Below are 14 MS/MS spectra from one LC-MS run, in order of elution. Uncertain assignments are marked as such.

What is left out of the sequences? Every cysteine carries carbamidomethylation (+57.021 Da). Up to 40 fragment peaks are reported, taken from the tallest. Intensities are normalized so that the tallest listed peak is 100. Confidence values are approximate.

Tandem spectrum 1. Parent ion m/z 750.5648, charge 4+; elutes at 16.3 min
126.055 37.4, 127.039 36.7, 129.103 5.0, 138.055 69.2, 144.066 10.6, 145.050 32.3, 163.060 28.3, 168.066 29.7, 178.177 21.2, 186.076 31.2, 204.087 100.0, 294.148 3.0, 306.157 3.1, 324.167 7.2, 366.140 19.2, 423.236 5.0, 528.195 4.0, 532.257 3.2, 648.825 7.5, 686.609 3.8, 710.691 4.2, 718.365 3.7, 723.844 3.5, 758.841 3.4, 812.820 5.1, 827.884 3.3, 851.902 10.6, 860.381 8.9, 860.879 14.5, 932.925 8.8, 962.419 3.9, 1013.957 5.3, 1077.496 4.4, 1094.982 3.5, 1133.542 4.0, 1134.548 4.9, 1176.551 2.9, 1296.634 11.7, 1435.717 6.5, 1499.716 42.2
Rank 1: VSHVLN(HexNAc2Hex8)DTHM(ox)K, 0.90
Ion assignments:
- y2, 294.148
- y4, 532.257
- b3, 324.167
- b4, 423.236
- y1-H2O, 129.103
- b3-H2O, 306.157
- oxonium HexNAc fragment, 138.055
- oxonium HexNAc fragment, 144.066
- oxonium HexNAc-2H2O, 168.066
- oxonium HexNAc-H2O, 186.076
- oxonium HexNAc, 204.087
- oxonium HexHexNAc, 366.140
- oxonium Hex2HexNAc, 528.195
- Y0^2, 648.825
- Y2^2, 851.902
- Y3^2, 932.925
- Y4^2, 1013.957
- Y5^2, 1094.982
- Y0, 1296.634
- Y1, 1499.716

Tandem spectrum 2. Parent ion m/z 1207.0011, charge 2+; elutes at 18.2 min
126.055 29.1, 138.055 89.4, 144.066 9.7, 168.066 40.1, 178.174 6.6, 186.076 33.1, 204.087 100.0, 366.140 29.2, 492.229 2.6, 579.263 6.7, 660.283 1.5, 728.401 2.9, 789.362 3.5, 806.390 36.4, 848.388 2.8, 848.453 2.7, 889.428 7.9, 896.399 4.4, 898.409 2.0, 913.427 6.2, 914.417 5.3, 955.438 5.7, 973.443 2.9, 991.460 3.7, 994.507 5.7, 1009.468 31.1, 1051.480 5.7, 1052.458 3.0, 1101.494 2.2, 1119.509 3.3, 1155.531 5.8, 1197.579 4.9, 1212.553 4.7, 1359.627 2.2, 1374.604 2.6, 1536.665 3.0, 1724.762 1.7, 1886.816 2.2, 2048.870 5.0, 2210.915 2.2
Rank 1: NISSEEK with an N-glycan of about 1607 Da, composition not settled, 0.90
Ion assignments:
- y4, 492.229
- y5, 579.263
- b6, 660.283
- oxonium HexNAc fragment, 138.055
- oxonium HexNAc fragment, 144.066
- oxonium HexNAc-2H2O, 168.066
- oxonium HexNAc-H2O, 186.076
- oxonium HexNAc, 204.087
- oxonium HexHexNAc, 366.140
- Y0, 806.390
- Y1, 1009.468
- Y1+Fuc, 1155.531
- Y2, 1212.553
- Y3, 1374.604
- Y4, 1536.665

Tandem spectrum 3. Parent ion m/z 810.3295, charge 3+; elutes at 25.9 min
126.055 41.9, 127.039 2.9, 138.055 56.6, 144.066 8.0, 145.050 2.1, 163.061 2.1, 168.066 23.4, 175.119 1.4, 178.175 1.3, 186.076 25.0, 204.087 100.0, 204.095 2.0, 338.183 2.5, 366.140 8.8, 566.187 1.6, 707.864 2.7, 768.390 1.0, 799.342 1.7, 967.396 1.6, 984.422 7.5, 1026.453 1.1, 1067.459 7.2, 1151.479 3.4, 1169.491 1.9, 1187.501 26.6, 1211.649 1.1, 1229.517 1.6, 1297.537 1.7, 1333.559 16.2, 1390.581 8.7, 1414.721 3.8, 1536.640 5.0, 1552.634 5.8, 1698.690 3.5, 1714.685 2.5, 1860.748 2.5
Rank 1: NASNMEYR carrying about 1445 Da of N-glycan of unsettled composition, 0.90
Ion assignments:
- y1, 175.119
- y2, 338.183
- y6, 799.342
- oxonium HexNAc fragment, 138.055
- oxonium HexNAc fragment, 144.066
- oxonium HexNAc-2H2O, 168.066
- oxonium HexNAc-H2O, 186.076
- oxonium HexNAc, 204.087
- oxonium HexHexNAc, 366.140
- Y0, 984.422
- Y1, 1187.501
- Y1+Fuc, 1333.559
- Y2, 1390.581
- Y2+Fuc, 1536.640
- Y3, 1552.634
- Y4, 1714.685

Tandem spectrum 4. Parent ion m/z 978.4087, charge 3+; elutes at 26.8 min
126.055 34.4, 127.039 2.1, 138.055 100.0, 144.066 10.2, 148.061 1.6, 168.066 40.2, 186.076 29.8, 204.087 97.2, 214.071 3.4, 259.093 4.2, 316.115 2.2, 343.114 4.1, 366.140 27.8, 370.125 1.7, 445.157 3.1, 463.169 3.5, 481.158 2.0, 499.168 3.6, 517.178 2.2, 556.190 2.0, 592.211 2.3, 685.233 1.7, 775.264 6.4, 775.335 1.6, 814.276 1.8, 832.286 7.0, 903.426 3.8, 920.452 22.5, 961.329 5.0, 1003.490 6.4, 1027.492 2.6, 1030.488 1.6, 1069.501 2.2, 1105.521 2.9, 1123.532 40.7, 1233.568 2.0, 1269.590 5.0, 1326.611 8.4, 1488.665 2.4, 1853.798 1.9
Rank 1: unidentified

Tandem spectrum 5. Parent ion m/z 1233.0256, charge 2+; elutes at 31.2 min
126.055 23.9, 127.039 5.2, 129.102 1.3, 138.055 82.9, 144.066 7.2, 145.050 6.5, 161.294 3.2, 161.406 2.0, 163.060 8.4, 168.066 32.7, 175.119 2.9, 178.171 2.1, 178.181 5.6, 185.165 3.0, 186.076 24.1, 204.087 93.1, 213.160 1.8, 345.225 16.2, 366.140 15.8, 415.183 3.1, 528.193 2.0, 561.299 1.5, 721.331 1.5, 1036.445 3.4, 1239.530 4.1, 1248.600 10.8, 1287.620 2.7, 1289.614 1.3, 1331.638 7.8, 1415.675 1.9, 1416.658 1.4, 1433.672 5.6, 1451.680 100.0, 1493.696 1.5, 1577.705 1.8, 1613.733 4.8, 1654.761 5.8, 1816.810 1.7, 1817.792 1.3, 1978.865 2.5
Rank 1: IVSNNCTDGLR with an N-glycan of about 1216 Da, composition not settled, 0.90
Ion assignments:
- y1, 175.119
- y3, 345.225
- y5, 561.299
- y6, 721.331
- y9, 1036.445
- b2, 213.160
- a2, 185.165
- oxonium HexNAc fragment, 138.055
- oxonium HexNAc fragment, 144.066
- oxonium HexNAc-2H2O, 168.066
- oxonium HexNAc-H2O, 186.076
- oxonium HexNAc, 204.087
- oxonium HexHexNAc, 366.140
- oxonium Hex2HexNAc, 528.193
- Y0, 1248.600
- Y1, 1451.680
- Y2, 1654.761
- Y3, 1816.810
- Y4, 1978.865

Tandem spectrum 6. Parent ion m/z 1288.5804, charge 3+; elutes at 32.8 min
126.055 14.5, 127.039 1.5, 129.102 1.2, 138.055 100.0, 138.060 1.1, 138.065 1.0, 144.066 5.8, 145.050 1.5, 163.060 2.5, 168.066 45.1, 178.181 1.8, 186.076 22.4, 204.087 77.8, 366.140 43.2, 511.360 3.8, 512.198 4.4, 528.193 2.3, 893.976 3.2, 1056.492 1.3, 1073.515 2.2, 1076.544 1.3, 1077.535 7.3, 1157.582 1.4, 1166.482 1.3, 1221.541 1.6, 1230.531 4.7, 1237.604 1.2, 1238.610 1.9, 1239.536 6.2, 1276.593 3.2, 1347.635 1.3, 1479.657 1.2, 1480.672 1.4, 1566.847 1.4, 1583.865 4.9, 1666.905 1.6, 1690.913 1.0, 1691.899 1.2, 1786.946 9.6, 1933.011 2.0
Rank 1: no peptide assigned

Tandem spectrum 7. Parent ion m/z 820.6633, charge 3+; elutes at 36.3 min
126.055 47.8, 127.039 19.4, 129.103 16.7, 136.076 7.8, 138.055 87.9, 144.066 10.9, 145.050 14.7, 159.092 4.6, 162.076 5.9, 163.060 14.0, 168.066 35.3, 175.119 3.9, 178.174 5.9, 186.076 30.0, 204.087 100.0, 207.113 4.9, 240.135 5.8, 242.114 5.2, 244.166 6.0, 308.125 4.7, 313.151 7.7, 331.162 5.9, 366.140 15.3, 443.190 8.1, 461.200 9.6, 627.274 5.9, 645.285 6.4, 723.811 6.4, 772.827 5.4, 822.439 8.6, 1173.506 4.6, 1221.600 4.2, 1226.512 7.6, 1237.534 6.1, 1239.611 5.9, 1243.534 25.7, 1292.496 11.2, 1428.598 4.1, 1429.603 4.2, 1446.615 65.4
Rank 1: no confident match

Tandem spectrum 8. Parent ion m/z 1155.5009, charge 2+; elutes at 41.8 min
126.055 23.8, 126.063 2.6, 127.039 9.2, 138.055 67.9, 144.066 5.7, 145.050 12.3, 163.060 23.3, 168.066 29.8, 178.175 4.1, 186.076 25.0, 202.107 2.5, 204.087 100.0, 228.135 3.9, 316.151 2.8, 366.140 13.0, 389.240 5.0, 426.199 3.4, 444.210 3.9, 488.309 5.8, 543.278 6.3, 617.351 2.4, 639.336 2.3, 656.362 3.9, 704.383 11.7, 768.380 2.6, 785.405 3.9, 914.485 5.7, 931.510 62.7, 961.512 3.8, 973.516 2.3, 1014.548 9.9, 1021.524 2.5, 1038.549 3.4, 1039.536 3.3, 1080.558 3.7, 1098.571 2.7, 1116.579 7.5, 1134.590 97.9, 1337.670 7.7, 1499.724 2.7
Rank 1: N(HexNAc2Hex6)LSDLLEK, 0.90
Ion assignments:
- y3, 389.240
- y5, 617.351
- y6, 704.383
- b2, 228.135
- b5, 543.278
- b6, 656.362
- b7, 785.405
- b6-NH3, 639.336
- b7-NH3, 768.380
- oxonium HexNAc fragment, 138.055
- oxonium HexNAc fragment, 144.066
- oxonium HexNAc-2H2O, 168.066
- oxonium HexNAc-H2O, 186.076
- oxonium HexNAc, 204.087
- oxonium HexHexNAc, 366.140
- Y0, 931.510
- Y1, 1134.590
- Y2, 1337.670
- Y3, 1499.724
- int(LSD), 316.151

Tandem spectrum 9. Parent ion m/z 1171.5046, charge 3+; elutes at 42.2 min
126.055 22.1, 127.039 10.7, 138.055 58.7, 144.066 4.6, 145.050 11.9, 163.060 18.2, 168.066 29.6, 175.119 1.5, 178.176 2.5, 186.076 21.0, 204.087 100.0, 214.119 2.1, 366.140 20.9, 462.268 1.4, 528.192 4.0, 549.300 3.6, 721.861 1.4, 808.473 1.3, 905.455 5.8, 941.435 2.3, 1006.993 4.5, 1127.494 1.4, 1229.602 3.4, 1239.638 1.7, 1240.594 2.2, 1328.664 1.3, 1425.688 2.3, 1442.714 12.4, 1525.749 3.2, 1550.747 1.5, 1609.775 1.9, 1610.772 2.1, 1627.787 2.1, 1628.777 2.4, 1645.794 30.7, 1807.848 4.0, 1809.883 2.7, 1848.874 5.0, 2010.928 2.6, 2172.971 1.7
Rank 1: N(HexNAc2Hex8)ISGVVLADHSGSFHNR, 0.90
Ion assignments:
- y1, 175.119
- y8, 941.435
- y10, 1127.494
- y11, 1240.594
- oxonium HexNAc fragment, 138.055
- oxonium HexNAc fragment, 144.066
- oxonium HexNAc-2H2O, 168.066
- oxonium HexNAc-H2O, 186.076
- oxonium HexNAc, 204.087
- oxonium HexHexNAc, 366.140
- oxonium Hex2HexNAc, 528.192
- Y0^2, 905.455
- Y1^2, 1006.993
- Y0, 1809.883

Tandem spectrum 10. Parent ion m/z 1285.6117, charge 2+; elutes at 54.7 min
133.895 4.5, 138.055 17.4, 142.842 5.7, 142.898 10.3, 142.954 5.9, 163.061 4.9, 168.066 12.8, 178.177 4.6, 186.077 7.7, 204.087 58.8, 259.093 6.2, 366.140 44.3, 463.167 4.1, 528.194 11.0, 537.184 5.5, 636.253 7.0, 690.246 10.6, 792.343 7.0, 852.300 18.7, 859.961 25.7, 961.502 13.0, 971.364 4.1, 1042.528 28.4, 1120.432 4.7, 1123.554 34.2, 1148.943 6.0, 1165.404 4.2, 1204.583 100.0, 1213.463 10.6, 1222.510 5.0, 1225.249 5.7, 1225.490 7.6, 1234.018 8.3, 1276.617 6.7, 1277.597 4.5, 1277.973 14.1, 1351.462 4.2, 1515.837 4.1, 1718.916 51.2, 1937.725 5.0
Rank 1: none found

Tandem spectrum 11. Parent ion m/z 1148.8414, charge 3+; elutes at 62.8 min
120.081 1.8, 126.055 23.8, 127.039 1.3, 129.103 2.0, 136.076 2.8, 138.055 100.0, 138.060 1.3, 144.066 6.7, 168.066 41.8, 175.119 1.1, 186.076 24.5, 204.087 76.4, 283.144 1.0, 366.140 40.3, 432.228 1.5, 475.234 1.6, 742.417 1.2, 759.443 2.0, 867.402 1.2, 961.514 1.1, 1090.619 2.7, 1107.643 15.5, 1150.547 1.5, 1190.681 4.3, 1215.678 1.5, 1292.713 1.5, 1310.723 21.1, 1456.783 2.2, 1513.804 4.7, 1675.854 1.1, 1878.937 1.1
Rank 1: no peptide assigned

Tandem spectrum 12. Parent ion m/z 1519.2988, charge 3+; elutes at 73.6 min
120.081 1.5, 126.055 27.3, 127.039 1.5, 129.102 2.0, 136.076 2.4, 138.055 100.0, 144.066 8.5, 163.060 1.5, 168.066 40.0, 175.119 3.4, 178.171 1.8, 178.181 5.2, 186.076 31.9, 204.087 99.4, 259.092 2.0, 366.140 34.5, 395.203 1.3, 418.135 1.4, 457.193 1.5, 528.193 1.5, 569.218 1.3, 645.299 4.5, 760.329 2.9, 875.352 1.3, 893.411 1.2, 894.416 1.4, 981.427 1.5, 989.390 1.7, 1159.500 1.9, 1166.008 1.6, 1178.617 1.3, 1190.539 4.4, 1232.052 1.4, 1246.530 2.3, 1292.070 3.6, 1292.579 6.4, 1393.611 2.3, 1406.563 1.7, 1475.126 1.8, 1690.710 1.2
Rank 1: FKLDWLGN(HexNAc6Hex5Fuc1)CSGLNDDSYGYR isolated at M+1, 0.90
Ion assignments:
- y1, 175.119
- y3, 395.203
- y5, 645.299
- y6, 760.329
- y7, 875.352
- y8, 989.390
- y10, 1159.500
- y11, 1246.530
- y12, 1406.563
- y15, 1690.710
- oxonium HexNAc fragment, 138.055
- oxonium HexNAc fragment, 144.066
- oxonium HexNAc-2H2O, 168.066
- oxonium HexNAc-H2O, 186.076
- oxonium HexNAc, 204.087
- oxonium HexHexNAc, 366.140
- oxonium Hex2HexNAc, 528.193
- Y0^2, 1190.539
- Y1^2, 1292.070
- Y2^2, 1393.611
- F immonium, 120.081
- Y immonium, 136.076
- Y1^2 13C, 1292.579

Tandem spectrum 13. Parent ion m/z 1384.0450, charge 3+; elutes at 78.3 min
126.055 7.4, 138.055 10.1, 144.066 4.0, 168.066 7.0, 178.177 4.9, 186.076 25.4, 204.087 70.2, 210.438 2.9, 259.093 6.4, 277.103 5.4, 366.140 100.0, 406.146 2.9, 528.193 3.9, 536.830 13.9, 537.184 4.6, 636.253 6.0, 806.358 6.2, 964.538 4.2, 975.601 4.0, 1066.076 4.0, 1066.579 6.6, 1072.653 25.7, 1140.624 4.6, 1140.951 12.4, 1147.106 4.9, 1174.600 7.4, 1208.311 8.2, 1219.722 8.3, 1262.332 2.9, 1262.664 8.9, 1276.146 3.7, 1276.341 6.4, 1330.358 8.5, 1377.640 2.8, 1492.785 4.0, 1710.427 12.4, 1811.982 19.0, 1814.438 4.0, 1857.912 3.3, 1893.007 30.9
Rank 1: unidentified

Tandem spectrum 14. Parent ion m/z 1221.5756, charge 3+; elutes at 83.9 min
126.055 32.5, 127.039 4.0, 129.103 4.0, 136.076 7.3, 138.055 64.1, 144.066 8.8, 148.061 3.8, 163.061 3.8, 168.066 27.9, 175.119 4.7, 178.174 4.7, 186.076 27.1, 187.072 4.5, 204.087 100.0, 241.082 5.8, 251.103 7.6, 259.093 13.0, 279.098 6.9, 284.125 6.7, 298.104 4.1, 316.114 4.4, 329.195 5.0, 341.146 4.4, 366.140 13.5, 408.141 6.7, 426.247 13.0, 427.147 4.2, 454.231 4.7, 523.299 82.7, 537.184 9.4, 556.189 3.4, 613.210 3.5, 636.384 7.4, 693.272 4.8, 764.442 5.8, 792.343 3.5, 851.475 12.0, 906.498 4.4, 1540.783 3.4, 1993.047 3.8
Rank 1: no peptide assigned

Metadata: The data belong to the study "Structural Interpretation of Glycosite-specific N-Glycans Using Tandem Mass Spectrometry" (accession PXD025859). The study develops StrucGP, an algorithm for interpreting site-specific N-glycan structures on intact glycopeptides from tandem mass spectra. Intact glycopeptides from mouse brain, Drosophila cells and a mixture of four standard glycoproteins were analysed, using different combinations of desalting and enrichment columns and exoglycosidase digestions (sialidase, fucosidase, hexosaminidase, galactosidase) to validate the structure assignments. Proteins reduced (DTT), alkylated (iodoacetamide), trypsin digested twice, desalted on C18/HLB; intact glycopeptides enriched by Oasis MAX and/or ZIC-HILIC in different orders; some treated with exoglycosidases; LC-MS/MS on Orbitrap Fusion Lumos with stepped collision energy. The digesting enzyme was trypsin. Measured on Orbitrap Fusion Lumos (HCD).